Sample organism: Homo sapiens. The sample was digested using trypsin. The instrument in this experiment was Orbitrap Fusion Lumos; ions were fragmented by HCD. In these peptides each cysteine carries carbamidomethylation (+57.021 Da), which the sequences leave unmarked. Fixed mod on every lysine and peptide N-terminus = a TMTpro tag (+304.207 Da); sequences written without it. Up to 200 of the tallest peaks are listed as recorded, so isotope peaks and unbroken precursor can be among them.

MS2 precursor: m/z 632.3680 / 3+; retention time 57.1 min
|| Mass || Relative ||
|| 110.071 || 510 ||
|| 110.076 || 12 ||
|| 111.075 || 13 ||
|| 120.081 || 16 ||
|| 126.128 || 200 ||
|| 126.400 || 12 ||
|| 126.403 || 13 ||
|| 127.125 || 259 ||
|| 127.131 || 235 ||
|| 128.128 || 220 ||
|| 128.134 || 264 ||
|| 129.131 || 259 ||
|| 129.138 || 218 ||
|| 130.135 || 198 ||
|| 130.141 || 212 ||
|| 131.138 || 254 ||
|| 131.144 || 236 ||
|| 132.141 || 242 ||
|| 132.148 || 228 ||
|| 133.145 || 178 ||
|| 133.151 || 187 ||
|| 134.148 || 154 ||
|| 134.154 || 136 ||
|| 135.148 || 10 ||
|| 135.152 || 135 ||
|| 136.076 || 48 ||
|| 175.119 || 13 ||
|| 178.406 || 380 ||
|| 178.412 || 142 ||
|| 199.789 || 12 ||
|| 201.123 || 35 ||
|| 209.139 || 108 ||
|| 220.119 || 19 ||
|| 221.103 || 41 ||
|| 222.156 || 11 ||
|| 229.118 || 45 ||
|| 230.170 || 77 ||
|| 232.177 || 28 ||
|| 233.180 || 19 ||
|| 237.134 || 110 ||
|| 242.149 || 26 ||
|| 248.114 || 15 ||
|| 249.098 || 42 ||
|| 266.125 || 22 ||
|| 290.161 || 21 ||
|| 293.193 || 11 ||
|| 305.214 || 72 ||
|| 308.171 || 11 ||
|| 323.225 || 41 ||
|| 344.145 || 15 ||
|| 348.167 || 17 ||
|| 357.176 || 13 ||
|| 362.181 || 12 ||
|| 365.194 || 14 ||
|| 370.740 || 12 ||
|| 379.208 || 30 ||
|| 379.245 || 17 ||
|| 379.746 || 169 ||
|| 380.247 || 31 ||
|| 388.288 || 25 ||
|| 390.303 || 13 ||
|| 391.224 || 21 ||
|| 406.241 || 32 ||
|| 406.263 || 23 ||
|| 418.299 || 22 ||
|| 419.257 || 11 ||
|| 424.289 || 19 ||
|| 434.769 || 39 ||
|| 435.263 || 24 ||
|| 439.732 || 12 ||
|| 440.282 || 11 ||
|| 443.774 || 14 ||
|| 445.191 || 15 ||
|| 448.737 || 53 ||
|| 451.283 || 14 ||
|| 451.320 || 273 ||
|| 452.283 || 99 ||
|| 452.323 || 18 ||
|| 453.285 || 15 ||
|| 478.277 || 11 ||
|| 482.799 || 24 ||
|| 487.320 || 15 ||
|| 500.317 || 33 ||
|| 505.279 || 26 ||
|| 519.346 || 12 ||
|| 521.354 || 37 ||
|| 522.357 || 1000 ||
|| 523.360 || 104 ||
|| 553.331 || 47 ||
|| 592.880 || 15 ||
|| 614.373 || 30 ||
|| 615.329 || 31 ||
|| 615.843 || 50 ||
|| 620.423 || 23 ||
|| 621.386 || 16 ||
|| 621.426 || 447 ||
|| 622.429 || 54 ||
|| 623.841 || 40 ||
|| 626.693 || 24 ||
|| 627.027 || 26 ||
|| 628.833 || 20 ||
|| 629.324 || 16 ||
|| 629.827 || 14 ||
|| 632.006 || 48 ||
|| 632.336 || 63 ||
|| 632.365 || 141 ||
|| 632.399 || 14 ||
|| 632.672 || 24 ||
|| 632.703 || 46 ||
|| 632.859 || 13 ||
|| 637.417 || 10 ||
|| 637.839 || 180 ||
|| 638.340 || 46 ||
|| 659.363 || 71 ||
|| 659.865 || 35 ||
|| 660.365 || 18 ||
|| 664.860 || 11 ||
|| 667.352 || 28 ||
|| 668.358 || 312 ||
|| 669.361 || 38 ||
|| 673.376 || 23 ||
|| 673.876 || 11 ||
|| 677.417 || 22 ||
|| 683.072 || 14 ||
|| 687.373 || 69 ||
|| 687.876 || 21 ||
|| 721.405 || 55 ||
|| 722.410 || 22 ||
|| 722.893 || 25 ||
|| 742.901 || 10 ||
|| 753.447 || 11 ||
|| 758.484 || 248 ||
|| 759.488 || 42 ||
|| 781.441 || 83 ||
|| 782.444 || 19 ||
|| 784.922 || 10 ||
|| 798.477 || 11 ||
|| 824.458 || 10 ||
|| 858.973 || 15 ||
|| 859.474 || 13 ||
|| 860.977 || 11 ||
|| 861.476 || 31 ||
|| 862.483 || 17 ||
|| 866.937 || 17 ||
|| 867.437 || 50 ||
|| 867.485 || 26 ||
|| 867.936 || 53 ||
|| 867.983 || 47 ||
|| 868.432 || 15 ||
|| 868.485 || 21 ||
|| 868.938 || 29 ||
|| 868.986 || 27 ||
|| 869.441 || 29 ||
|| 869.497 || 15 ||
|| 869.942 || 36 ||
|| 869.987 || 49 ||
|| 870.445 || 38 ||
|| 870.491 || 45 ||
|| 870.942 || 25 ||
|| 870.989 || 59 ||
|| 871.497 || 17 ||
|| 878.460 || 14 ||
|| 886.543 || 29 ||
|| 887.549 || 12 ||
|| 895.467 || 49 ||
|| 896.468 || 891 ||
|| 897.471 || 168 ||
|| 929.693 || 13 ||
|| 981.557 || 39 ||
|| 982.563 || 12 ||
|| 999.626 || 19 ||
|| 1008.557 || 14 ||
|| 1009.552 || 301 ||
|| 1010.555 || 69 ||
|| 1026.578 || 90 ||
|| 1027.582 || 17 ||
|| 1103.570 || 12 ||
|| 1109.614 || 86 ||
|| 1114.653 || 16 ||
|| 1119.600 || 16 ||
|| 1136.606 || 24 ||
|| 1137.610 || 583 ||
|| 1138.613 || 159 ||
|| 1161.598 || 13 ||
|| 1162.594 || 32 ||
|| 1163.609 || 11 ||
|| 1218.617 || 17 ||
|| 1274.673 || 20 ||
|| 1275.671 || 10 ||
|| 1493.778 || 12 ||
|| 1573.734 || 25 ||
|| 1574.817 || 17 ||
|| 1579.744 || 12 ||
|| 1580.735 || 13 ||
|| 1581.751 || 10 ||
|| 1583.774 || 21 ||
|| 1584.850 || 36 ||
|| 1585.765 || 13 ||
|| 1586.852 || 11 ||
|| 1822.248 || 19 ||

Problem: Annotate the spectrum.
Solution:
- 451.320: y1
- 522.357: y2
- 621.426: y3
- 758.484: y4
- 379.746: y4 2+
- 886.543: y5
- 443.774: y5 2+
- 999.626: y6
- 500.317: y6 2+
- 1114.653: y7
- 614.373: y8 2+
- 452.283: b1
- 553.331: b2
- 668.358: b3
- 781.441: b4
- 896.468: b5
- 1009.552: b6
- 1137.610: b7
- 1274.673: b8
- 637.839: b8 2+
- 687.373: b9 2+
- 722.893: b10 2+
- 435.263: y5-NH3 2+
- 878.460: b5-H2O
- 1119.600: b7-H2O
- 628.833: b8-H2O 2+
- 629.324: b8-NH3 2+
- 424.289: a1
- 753.447: a4
- 981.557: a6
- 1109.614: a7
- 626.693: prec-NH3 3+
- 632.365: prec 3+
- 201.123: int. DL-CO
- 209.139: int. HV-CO
- 229.118: int. DL
- 237.134: int. HV
- 242.149: int. LQ
- 266.125: int. QH
- 308.171: int. HVA
- 344.145: int. DLD
- 357.176: int. DLQ
- 365.194: int. QHV
- 379.208: int. LQH
- 445.191: int. TDLD
- 478.277: int. LQHV
- 110.071: imm(H)
- 120.081: imm(F)
- 305.214: whole tag
- 126.128: reporter
- 127.125: reporter
- 127.131: reporter
- 128.128: reporter
- 128.134: reporter
- 129.131: reporter
- 129.138: reporter
- 130.135: reporter
- 130.141: reporter
- 131.138: reporter
- 131.144: reporter
- 132.141: reporter
- 132.148: reporter
- 133.145: reporter
- 133.151: reporter
- 134.148: reporter
- 134.154: reporter
- 135.148: reporter
- 135.152: reporter
- 111.075: imm(H) M+1
- 380.247: y4 2+ M+1
- 452.323: y1 M+1
- 453.285: b1 M+1
- 523.360: y2 M+1
- 622.429: y3 M+1
- 627.027: prec-NH3 3+ M+1
- 629.827: b8-NH3 2+ M+1
- 632.703: prec 3+ M+1
- 638.340: b8 2+ M+1
- 669.361: b3 M+1
- 687.876: b9 2+ M+1
- 759.488: y4 M+1
- 782.444: b4 M+1
- 887.549: y5 M+1
- 897.471: b5 M+1
- 982.563: a6 M+1
- 1010.555: b6 M+1
- 1138.613: b7 M+1
- 1275.671: b8 M+1

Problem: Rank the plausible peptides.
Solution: {"FTDLDLQHVAK": "99%"}

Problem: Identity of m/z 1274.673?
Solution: The ion b8 gives the peak at m/z 1274.673; it corresponds to the first 8 residues (FTDLDLQH), charge 1+.